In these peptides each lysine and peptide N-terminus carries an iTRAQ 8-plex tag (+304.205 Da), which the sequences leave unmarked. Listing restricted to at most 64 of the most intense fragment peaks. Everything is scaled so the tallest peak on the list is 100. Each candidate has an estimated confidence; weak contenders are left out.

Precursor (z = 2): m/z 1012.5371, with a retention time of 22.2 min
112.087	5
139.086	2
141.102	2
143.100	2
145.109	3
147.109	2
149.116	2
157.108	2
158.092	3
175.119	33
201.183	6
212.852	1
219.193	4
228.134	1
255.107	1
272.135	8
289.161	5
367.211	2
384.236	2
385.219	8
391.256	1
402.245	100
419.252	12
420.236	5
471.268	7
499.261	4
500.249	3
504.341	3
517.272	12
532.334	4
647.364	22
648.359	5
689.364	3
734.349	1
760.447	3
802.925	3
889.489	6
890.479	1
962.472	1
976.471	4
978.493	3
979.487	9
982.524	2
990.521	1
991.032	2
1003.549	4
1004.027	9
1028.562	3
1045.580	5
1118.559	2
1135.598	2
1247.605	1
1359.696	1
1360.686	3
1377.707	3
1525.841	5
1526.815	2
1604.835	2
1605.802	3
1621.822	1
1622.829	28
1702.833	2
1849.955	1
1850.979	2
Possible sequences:
- NLDIERPTYTN(+0.98)LNR (prob. 0.99)
Mods: deamidation on N11 | Molecular formula: C80[13C]7H142N25[15N]O29 | Intensity explained: 80% | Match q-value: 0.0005
Labelled peaks:
175.12,y(1)
289.16,y(2)
402.25,y(3)
517.27,y(4)
979.49,y(8)
1135.60,y(9)
1377.71,y(11)
689.36,y(11)^2+
1605.80,y(13)
419.25,b(1)
532.33,b(2)
647.36,b(3)
760.45,b(4)
889.49,b(5)
1045.58,b(6)
1622.83,b(11)
1849.96,b(13)
157.11,y(1)-H2O
158.09,y(1)-NH3
272.14,y(2)-NH3
384.24,y(3)-H2O
385.22,y(3)-NH3
499.26,y(4)-H2O
500.25,y(4)-NH3
1118.56,y(9)-NH3
1247.61,y(10)-NH3
1359.70,y(11)-H2O
1360.69,y(11)-NH3
1028.56,b(6)-NH3
1604.84,b(11)-H2O
802.93,b(11)-H2O^2+
391.26,a(1)
504.34,a(2)
1004.03,prec-NH3^2+
228.13,internal LN
112.09,immonium R-NH3

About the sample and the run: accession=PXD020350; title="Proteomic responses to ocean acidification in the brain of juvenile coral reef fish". The sample material stems from Acanthochromis polyacanthus. The study examines how elevated CO2 (short-term, long-term developmental and inter-generational exposure) affects the brain proteome of 5-week-old juvenile spiny damselfish whose parents were either behaviourally sensitive or tolerant to elevated CO2. Pools of three brains per treatment and parental phenotype were labelled with iTRAQ 8-plex, giving two experiments (two family lines) each mixing four CO2 treatments for two parental phenotypes. Experimental condition: material: whole brain; time: juvenile, 5 weeks old; extract: protein, tryptic peptides, SCX fractionated; mixed channels: control and elevated CO2 (short-term, long-term, inter-generational) for sensitive and tolerant parental phenotypes. Digestion enzyme: trypsin. Instrument = Q Exactive HF.